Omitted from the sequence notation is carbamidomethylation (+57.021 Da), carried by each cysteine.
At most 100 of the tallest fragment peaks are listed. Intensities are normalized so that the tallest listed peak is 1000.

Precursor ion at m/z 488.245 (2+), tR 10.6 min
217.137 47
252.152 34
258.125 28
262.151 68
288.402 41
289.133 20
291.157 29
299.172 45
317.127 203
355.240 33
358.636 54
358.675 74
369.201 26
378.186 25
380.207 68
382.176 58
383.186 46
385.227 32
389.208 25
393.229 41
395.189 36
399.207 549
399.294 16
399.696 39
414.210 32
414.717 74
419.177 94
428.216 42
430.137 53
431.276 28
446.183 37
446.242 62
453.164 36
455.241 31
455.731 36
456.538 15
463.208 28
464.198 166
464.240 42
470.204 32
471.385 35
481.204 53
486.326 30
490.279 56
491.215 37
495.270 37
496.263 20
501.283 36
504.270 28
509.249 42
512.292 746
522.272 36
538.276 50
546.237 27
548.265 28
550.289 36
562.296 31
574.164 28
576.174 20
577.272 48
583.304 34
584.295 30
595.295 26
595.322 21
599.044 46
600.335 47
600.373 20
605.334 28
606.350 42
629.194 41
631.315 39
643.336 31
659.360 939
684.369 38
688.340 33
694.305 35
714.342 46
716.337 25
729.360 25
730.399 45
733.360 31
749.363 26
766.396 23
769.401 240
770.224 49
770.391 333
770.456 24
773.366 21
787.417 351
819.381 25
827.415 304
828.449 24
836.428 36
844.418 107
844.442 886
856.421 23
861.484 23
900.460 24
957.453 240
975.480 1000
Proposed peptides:
  MGQFLHSR - 99%
PTMs: none
Bonds covered: 6 of 7
Source protein: DUF2062 domain-containing protein (Amuc_1826, B2UN33)
Location: 174-181
Protein's organism: Akkermansia muciniphila
Ion assignments: precursor = 975.48; y5 = 659.36; y7 = 844.44; y4 = 512.29; y3 = 399.21; y6 = 787.42; y6-NH3 = 770.39; y7-NH3 = 827.42; y6-H2O = 769.40; b3 = 317.13; b4 = 464.20; y2 = 262.15; internal-GQFL = 446.24; y3-NH3 = 382.18; b5 = 577.27; b6 = 714.34; y4-NH3 = 495.27; b4-H2O = 446.18; y7-NH3^2 = 414.21; a3 = 289.13

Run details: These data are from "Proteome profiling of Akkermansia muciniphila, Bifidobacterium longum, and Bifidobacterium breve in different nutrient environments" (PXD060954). This sample is of Akkermansia muciniphila ATCC BAA-835 origin. Sample conditions: strain: ATCC BAA-835; treatment: monoculture; medium: BHI base medium; material: cell pellet; time: 24 h. The protein sample was treated with trypsin for digestion. Data were collected on timsTOF Pro.